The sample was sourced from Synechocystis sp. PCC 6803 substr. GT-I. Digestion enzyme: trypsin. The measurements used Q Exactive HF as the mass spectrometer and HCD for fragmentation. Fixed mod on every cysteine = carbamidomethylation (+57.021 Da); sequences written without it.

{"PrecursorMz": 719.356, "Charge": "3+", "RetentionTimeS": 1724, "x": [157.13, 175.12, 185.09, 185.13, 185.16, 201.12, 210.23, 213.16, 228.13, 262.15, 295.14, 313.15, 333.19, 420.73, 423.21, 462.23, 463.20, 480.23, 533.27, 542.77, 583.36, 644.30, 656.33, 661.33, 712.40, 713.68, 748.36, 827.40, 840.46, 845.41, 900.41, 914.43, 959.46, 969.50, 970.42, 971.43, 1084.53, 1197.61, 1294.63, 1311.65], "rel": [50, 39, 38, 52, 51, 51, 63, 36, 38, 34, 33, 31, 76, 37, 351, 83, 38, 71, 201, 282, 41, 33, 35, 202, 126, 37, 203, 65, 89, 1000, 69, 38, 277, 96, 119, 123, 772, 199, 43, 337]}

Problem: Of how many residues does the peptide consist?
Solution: The peptide is 19 residues long.

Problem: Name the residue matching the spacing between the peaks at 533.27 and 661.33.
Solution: The separation is 128.06, consistent with glutamine (Q) at residue mass 128.06.

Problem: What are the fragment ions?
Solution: 157.13: a2, 175.12: y1, 185.09: internal PS, 185.13: b2, 228.13: internal IN, 262.15: y2, 295.14: internal PSQ-H2O, 313.15: internal PSQ, 333.19: y3, 420.73: b7 2+, 423.21: y8 2+, 462.23: y4, 480.23: y9 2+, 533.27: y5, 542.77: b9 2+, 583.36: b5, 644.30: y6-NH3, 656.33: b11 2+, 661.33: y6, 712.40: b6, 713.68: precursor-NH3 3+, 748.36: y7, 827.40: y8-H2O, 840.46: b7, 845.41: y8, 959.46: y9, 969.50: b8, 1084.53: b9, 1197.61: b10, 1294.63: b11-NH3, 1311.65: b11

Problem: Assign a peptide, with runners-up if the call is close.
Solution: IAERIEQEDINPSQAEASR
Certainty: 99%
Next best: n/a

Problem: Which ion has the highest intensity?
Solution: m/z 845.41 is y8: the last 8 residues (PSQAEASR), charge 1+.

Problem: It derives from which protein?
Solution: Pyruvate kinase 2 (pyk2, P73534), residues 338 to 356.

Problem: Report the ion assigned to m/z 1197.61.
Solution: The peak at m/z 1197.61 comes from b10, that is, the first 10 residues (IAERIEQEDI), charge 1+.